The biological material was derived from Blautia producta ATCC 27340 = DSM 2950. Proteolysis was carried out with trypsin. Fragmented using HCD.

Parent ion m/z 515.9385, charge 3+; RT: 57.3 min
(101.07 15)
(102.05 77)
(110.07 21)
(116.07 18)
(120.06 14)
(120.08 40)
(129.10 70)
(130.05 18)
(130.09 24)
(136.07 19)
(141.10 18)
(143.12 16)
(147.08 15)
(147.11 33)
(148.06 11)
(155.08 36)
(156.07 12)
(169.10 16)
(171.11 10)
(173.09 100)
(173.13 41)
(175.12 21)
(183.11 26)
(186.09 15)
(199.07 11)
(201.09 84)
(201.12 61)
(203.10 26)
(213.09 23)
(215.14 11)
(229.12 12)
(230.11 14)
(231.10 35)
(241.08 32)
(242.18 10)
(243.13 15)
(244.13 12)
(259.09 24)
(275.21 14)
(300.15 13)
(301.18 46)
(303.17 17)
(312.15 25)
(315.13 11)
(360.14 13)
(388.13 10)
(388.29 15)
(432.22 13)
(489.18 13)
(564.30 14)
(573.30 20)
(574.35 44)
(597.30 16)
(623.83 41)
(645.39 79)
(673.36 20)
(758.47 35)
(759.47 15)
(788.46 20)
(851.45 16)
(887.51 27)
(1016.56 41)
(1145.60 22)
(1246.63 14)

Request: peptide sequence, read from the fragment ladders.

From precursor m/z 515.9385 and charge 3+, the neutral mass comes to 1544.794 Da.

In the y series, reading runs from the C-terminus and begins at water plus a proton (19.018):
y1 147.11: +128.09 = K
y2 275.21: +128.10 = K
y3 388.29: +113.08 = L/I
y ion 574.35: +186.06 = tentatively W, or A + D, or E + G, order unknown
y ion 645.39: +71.04 = A
y ion 758.47: +113.08 = L/I
y ion 887.51: +129.04 = E
y ion 1016.56: +129.05 = E
y ion 1145.60: +129.04 = E
y ion 1246.63: +101.03 = T
Beyond the last y ion, up to the whole peptide (MH+): 299.17 = tentatively L/I + W, order unknown

b ladder (N-terminus first), start = proton (1.007):
b2 201.09: +200.08 = tentatively A + E, order unknown
b3 300.15: +99.06 = V

Result: <gap 200.08>VTEEELA<gap 186.06>LKK, incomplete where a mass is shown. L is written for L/I.

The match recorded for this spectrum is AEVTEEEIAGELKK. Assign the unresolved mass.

200.08 Da is AE, whose residues add up to 200.080.
186.06 Da is GE, whose residues add up to 186.064.
Peptide mass: 1544.793 Da (calculated).

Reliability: 0.99
Labelled peaks: imm(E) (102.05) | y1-H2O (129.10) | y1-NH3 (130.09) | y1 (147.11) | a2 (173.09) | b2 (201.09) | y2 (275.21) | b3 (300.15) | int TEE (360.14) | int EEE (388.13) | y3 (388.29) | int TEEE (489.18) | y10-H2O++ (564.30) | y10++ (573.30) | y5 (574.35) | y11++ (623.83) | y6 (645.39) | y12++ (673.36) | y7 (758.47) | y8 (887.51) | y9 (1016.56) | y10 (1145.60) | y11 (1246.63)